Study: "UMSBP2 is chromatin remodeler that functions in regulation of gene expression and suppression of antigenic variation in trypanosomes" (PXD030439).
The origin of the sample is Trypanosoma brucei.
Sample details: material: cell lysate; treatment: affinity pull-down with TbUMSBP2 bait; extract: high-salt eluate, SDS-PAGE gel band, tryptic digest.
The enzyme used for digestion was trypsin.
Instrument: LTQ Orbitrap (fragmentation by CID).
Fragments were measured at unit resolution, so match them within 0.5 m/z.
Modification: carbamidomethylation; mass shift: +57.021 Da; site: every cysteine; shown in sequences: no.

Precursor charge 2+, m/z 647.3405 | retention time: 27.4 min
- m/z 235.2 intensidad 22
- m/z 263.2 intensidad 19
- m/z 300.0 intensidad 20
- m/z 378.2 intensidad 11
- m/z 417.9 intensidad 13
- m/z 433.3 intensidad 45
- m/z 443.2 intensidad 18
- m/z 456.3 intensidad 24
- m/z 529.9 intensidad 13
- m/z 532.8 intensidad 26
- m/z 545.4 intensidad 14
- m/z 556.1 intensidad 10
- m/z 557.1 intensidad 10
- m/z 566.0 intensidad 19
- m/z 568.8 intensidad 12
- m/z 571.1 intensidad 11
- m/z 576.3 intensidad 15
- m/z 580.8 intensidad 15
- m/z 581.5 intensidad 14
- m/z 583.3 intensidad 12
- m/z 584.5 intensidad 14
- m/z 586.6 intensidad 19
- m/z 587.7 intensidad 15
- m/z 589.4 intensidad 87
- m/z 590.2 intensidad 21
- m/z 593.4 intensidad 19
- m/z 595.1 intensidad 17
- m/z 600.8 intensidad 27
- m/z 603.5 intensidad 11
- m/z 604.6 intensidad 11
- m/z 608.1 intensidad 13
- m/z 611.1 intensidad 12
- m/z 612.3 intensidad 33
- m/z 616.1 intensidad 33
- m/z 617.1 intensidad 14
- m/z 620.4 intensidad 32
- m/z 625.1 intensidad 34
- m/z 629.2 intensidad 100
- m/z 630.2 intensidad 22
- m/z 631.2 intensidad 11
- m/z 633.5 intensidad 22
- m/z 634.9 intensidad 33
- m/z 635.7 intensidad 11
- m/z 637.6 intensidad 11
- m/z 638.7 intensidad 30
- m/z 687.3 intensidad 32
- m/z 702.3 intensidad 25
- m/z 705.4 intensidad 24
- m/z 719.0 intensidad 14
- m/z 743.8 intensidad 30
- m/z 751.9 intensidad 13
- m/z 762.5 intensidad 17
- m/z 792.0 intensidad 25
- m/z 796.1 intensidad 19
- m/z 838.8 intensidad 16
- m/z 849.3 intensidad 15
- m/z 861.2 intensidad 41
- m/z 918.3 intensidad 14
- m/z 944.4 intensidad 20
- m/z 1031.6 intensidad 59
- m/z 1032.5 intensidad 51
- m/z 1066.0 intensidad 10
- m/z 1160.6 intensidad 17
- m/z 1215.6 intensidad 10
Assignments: {"y5": 433.3, "y7 +GV": 589.4, "y8 +I": 702.3, "y10 +EI": 944.4, "y11 +S": 1031.6, "y12++ +V": 566.0, "b2 +YV": 263.2, "b6": 705.4, "b7 +G": 762.5, "b12": 1160.6, "b6-H2O": 687.3, "a2": 235.2, "precursor-H2O++": 638.7, "y7 M+1": 590.2}
Proposed sequence: YVSEIIGVGGGKD, 0.99
PTMs: none
Molecular formula: C57H92N14O20
Intensity explained: 30%
Bond coverage: 8 of 12
Protein match: Thimet oligopeptidase A, putative (Tb07.8P12.250, Q57U35)
Position in protein: 649-661
Cleavage: one end was not made by the enzyme